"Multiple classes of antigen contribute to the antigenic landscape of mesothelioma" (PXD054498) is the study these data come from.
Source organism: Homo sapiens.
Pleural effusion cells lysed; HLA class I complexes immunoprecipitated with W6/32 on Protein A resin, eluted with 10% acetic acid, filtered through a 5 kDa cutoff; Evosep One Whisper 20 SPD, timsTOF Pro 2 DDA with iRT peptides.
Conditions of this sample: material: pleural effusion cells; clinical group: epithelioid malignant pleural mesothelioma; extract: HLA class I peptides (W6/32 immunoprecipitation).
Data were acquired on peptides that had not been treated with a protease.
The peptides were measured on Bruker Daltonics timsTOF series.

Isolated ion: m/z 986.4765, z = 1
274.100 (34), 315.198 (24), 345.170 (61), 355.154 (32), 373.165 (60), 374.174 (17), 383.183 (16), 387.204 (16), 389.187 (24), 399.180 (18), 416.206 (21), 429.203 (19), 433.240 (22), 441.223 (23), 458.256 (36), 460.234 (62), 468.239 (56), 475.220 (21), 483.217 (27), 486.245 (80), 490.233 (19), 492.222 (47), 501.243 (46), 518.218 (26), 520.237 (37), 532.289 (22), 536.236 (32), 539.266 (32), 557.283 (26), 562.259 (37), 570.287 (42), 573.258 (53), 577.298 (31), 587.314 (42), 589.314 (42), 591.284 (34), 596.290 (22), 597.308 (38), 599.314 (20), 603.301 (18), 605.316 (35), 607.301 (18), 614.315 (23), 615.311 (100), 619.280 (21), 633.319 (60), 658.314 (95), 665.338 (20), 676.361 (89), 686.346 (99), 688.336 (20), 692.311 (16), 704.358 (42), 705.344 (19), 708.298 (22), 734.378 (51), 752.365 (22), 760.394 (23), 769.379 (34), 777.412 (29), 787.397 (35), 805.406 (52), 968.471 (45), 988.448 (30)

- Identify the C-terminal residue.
  Tyrosine, i.e. Y.

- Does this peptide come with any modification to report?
  No modification to report.

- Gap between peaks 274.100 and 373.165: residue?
  The gap is 99.065, which matches valine (V), residue mass 99.068.

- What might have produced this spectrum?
    SEGVLFATY (prob. 99%)

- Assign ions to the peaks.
  b3 at 274.100, a4 at 345.170, b4-H2O at 355.154, b4 at 373.165, b4 isotope at 374.174, internal LFAT at 433.240, a5 at 458.256, b5-H2O at 468.239, y4-H2O at 483.217, b5 at 486.245, y4 at 501.243, y5-H2O at 596.290, a6 at 605.316, y5 at 614.315, b6-H2O at 615.311, b6 at 633.319, a7 at 676.361, b7-H2O at 686.346, b7 at 704.358, a8 at 777.412, b8-H2O at 787.397, b8 at 805.406, precursor-H2O at 968.471

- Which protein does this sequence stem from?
  Protein strawberry notch homolog 2 (SBNO2, Q9Y2G9), residues 344 to 352.

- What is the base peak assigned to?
  The signal at m/z 615.311 corresponds to b6-H2O, namely the first 6 residues (SEGVLF), charge 1+ after loss of water.